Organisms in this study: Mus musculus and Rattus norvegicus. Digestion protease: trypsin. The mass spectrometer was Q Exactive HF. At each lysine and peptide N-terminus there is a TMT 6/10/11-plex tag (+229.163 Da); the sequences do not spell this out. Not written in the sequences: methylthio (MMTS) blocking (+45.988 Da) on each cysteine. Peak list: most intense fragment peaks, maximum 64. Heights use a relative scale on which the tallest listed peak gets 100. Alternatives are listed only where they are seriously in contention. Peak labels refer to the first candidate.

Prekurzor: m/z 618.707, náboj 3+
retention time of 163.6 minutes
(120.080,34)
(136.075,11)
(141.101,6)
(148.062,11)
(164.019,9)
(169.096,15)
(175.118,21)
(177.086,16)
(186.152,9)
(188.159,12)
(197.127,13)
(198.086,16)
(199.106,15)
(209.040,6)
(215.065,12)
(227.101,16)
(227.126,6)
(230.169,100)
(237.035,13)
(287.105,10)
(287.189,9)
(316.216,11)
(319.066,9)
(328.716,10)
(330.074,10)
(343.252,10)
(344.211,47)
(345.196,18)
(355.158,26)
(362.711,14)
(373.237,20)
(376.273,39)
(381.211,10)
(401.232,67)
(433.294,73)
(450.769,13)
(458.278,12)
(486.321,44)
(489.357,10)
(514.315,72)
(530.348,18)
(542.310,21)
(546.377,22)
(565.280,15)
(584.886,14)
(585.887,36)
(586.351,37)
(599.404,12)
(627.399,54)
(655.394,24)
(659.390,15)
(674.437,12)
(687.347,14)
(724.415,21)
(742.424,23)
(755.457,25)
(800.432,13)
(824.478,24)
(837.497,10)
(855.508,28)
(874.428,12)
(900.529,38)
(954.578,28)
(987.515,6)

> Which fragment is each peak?
376.273 (y1), 433.294 (y2), 546.377 (y3), 674.437 (y4), 900.529 (y6), 450.769 (y6²⁺), 344.211 (b1), 542.310 (b3), 655.394 (b4), 742.424 (b5), 855.508 (b6), 954.578 (b7), 724.415 (b5-H2O), 837.497 (b6-H2O), 316.216 (a1), 514.315 (a3), 627.399 (a4), 355.158 (int(PEQ)), 230.169 (intact tag)

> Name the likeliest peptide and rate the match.
* NPTISLVPEQIGK: 99%

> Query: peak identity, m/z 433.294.
m/z 433.294 = y2; the last 2 residues (GK), charge 1+.

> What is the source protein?
TOM1-like protein 1 (Tom1l1, Q923U0, Mus musculus), residues 191 to 203 (shared; other genes: 1).

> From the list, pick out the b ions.
b1, b3, b4, b5, b6 and b7.